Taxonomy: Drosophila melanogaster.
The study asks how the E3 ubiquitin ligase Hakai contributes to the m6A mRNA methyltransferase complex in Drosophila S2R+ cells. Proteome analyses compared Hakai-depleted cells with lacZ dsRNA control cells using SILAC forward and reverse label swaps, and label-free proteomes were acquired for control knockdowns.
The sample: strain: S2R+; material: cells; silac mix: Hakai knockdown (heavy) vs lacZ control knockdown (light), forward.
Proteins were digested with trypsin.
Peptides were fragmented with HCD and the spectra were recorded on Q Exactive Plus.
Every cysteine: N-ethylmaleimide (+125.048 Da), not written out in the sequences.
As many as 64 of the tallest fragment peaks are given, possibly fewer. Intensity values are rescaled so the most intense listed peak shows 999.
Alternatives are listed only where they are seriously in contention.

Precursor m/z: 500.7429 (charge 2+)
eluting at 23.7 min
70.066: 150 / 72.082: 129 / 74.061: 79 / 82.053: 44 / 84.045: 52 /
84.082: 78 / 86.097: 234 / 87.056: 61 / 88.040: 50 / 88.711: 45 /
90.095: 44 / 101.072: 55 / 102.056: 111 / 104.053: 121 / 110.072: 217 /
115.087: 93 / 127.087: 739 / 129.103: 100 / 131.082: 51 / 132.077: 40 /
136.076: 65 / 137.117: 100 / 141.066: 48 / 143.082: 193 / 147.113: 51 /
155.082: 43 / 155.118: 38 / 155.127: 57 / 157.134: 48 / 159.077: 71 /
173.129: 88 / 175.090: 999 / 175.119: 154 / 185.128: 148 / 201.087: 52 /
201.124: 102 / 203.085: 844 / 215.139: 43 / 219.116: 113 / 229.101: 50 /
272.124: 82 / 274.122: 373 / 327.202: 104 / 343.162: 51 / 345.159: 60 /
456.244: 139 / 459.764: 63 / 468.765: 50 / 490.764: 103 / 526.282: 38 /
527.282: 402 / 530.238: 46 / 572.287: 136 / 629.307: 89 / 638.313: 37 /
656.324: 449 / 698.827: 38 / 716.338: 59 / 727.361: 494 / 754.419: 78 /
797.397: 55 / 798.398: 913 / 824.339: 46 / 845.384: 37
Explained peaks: 185.128: y1 +R[Label:13C(6)15N(4)] | 327.202: y3 +AA | 456.244: y4 +E | 527.282: y5 +A | 656.324: y6 +E | 727.361: y7 +A | 798.398: y8 +A | 203.085: b2 +AM | 274.122: b3 +A | 345.159: b4 +A | 638.313: y6-H2O | 175.090: a2 | 115.087: int. AA-CO | 143.082: int. AA | 201.087: int. AE | 272.124: int. AAE | 343.162: int. AAEA | 84.045: immonium E-H2O | 102.056: immonium E | 104.053: immonium M
Top hit: AMAAEAEAAR[Label:13C(6)15N(4)] (confidence 0.99)
Modifications: a heavy SILAC label on R10 | Chemical formula: C33[13C]6H67N9[15N]4O15S | Mass error: +2.9 ppm | Matched intensity: 59% | Bond coverage: 7 of 9 | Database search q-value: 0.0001 | Neutral mass: 999.471 Da